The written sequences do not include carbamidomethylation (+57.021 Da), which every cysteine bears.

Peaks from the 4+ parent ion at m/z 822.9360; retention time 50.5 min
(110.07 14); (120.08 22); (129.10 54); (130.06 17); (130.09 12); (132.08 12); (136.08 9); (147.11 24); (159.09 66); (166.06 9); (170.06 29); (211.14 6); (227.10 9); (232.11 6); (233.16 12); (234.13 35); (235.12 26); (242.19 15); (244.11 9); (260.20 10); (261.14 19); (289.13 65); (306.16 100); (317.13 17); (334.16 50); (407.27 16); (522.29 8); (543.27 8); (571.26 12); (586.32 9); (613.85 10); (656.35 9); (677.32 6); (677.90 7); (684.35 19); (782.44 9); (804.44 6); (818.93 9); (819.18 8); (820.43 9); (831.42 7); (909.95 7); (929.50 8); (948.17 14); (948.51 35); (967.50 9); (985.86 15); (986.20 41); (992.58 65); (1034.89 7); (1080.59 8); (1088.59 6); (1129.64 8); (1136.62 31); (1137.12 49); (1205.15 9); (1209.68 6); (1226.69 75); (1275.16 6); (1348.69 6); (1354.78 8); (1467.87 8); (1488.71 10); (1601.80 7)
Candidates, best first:
1) WFIGTQFHPEYQSTVLKPHPLFLDFIK 99%
Elemental formula: C162H230N36O38; Calculated mass: 3287.7172 Da; Precursor mass error: -0.7 ppm; Cleavages seen: 15 of 26; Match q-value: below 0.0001; Protein: CTP synthase (pyrG, A0A2A6EDT4); Protein positions: 501-527; Species: Prevotella intermedia; Neutral mass: 3287.715 Da; Residues whose order the peaks leave open: G4-F7, P9-V15, P20-L21, F22-L23
Labelled peaks: [(147.11, "y(1)"), (260.20, "y(2)"), (407.27, "y(3)"), (522.29, "y(4)"), (782.44, "y(6)"), (992.58, "y(8)"), (1129.64, "y(9)"), (1226.69, "y(10)"), (613.85, "y(10)(2+)"), (1354.78, "y(11)"), (677.90, "y(11)(2+)"), (1467.87, "y(12)"), (1136.62, "y(19)(2+)"), (1205.15, "y(20)(2+)"), (948.17, "y(24)(3+)"), (985.86, "y(25)(3+)"), (1034.89, "y(26)(3+)"), (334.16, "b(2)"), (129.10, "y(1)-H2O"), (130.09, "y(1)-NH3"), (242.19, "y(2)-H2O"), (306.16, "a(2)"), (211.14, "int. PL"), (227.10, "int. PE"), (235.12, "int. HP"), (586.32, "int. PLFLD"), (110.07, "imm. H"), (120.08, "imm. F"), (136.08, "imm. Y"), (159.09, "imm. W"), (948.51, "y(24)(3+) isotope"), (986.20, "y(25)(3+) isotope"), (1137.12, "y(19)(2+) isotope")]

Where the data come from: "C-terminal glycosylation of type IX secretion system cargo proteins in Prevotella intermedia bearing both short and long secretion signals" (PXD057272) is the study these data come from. Organism(s): Prevotella intermedia ATCC 25611 = DSM 20706. Recorded for this sample: strain: ATCC 25611; medium: brain-heart infusion and tryptic soy broth with hemin, vitamin K and cysteine; time: 24 h growth. The proteins underwent trypsin digestion. Instrument | Orbitrap Fusion Lumos.